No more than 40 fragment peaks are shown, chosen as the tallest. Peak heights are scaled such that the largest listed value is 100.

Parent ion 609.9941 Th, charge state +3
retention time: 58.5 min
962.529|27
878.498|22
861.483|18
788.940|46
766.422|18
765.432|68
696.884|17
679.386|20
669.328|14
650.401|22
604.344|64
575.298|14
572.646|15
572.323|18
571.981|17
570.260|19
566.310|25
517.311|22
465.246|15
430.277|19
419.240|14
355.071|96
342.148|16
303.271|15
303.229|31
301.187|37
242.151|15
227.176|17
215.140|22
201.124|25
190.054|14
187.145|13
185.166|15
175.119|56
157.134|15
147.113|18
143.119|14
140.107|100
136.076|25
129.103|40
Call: GGHK(prop)ERPTVMLFPFR
Confidence: 0.35
Measured neutral mass: 1826.960 Da
Assigned peaks:
962.529|27 [?]
878.498|22 [?]
861.483|18 [?]
788.940|46 [y12^2]
766.422|18 [?]
765.432|68 [?]
696.884|17 [y11^2]
679.386|20 [y5]
669.328|14 [?]
650.401|22 [?]
604.344|64 [?]
575.298|14 [b10^2]
572.646|15 [?]
572.323|18 [?]
571.981|17 [y13^3]
570.260|19 [?]
566.310|25 [y4]
517.311|22 [?]
465.246|15 [?]
430.277|19 [?]
419.240|14 [y3]
355.071|96 [?]
342.148|16 [?]
303.271|15 [?]
303.229|31 [?]
301.187|37 [?]
242.151|15 [?]
227.176|17 [?]
215.140|22 [?]
201.124|25 [?]
190.054|14 [?]
187.145|13 [?]
185.166|15 [?]
175.119|56 [y1]
157.134|15 [?]
147.113|18 [?]
143.119|14 [?]
140.107|100 [?]
136.076|25 [?]
129.103|40 [?]

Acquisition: Source organism: Homo sapiens. Experimental condition: strain: U2OS; material: cells (histone gel bands from total extract). Cleavage enzyme: trypsin. Setup: Q Exactive HF, HCD.